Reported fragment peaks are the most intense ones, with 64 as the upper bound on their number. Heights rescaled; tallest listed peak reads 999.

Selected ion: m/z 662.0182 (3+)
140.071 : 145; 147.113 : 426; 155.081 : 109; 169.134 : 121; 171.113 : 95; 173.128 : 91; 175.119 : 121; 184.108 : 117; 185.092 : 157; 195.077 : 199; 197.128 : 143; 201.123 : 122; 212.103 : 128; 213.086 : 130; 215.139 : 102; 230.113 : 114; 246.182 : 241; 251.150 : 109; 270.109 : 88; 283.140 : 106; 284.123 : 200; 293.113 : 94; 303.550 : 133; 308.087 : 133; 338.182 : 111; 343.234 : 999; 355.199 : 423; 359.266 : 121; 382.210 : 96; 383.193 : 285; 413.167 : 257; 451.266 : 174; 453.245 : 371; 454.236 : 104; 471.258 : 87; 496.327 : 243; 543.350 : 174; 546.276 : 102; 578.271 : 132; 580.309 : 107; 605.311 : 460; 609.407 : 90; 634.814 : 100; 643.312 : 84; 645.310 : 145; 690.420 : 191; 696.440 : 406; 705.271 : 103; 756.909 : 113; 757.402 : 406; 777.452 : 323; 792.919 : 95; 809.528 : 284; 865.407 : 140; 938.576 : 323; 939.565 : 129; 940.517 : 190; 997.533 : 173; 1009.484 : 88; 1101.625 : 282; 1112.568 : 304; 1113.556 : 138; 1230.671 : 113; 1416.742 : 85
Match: QTGLAPGQ(deam)EYEISLHIVK
Confidence: 0.95
Modified residues: deamidation on Q8 | Error: +0.7 ppm | Bonds covered: 14 of 17 | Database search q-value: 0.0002 | Protein match: Tenascin (TNC, P24821) | Location: 770-787 | Observed mass: 1983.033 Da | Residues the ladder does not order: Q1-T2, G3-L4, G7-Q8
What each peak is:
- 147.113: y(1)
- 212.103: b(2)-H2O
- 213.086: b(2)-NH3
- 230.113: b(2)
- 246.182: y(2)
- 270.109: b(3)-NH3
- 284.123: internal-PGQ(deam)
- 338.182: internal-SLH
- 359.266: y(3)
- 382.210: b(4)-H2O
- 383.193: b(4)-NH3
- 413.167: internal-PGQ(deam)E
- 451.266: internal-ISLH
- 453.245: b(5)-H2O
- 454.236: b(5)-NH3
- 471.258: b(5)
- 496.327: y(4)
- 609.407: y(5)
- 696.440: y(6)
- 705.271: internal-PGQ(deam)EYE
- 757.402: y(13)²⁺
- 792.919: y(14)²⁺
- 809.528: y(7)
- 865.407: b(9)-H2O
- 938.576: y(8)
- 1101.625: y(9)
- 1230.671: y(10)
- 1416.742: y(12)

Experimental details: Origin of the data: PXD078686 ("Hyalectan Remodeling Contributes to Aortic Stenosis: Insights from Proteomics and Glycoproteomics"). Taxon: Homo sapiens. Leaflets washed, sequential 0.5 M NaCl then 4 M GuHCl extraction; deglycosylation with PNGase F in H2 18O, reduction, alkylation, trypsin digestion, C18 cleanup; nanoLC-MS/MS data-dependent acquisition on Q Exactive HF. The peptides come from proteins digested with trypsin. Recorded with HCD fragmentation (instrument: Q Exactive HF).